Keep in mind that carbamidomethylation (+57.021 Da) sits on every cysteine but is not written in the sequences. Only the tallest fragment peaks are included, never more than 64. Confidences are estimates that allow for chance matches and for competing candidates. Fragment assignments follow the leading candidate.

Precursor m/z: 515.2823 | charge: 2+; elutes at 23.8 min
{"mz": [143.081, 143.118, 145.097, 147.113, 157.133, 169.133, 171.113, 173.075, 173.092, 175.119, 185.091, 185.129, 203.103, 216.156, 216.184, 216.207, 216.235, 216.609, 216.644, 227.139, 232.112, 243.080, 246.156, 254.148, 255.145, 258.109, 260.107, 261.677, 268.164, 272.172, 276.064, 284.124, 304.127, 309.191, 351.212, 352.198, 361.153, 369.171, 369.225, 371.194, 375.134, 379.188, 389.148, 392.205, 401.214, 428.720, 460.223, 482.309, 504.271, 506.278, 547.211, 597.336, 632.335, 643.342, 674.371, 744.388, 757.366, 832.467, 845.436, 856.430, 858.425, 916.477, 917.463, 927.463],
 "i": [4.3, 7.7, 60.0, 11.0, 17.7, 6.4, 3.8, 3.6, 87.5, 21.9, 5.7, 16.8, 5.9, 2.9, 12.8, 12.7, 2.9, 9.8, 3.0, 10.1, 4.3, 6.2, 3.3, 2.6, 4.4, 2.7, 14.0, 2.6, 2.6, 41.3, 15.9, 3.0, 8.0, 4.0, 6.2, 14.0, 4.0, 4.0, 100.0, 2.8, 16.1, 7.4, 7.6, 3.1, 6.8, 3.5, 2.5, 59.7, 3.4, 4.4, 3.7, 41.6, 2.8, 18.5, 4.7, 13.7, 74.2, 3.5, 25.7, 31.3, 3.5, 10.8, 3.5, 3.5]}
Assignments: 272.172 = y2 | 845.436 = y7 | 175.119 = y1 | 643.342 = y5 | 157.133 = a2 | 185.129 = b2 | 744.388 = y6 | 916.477 = y8 | 401.214 = y3 | 255.145 = y2-17 | 506.278 = p-18^2 | 268.164 = b3-18
Assignment: IATTEIEPR (99%)
Molecular formula: C44H76N12O16; Theoretical neutral mass: 1028.5502 Da; Precursor error: -0.2 ppm; Share of listed intensity explained: 20%; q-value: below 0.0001; Protein: EPM2A interacting protein 1 (EPM2AIP1, A0AAA9T2N9); Residues: 587-595; Species: Bos taurus; Precursor neutral mass: 1028.550 Da
Looks chimeric with: TAVCDIPPR (2+), giving 173.092 = b2 | 369.225 = y3 | 482.309 = y4 | 597.336 = y5 | 757.366 = y6 | 856.430 = y7

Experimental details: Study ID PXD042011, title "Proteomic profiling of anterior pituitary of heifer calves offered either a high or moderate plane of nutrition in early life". The biological source of the sample is Bos taurus. Conditions of this sample: material: anterior pituitary; time: 21 weeks of age. Digestion: trypsin. MS instrument: Q Exactive HF | fragmentation: HCD.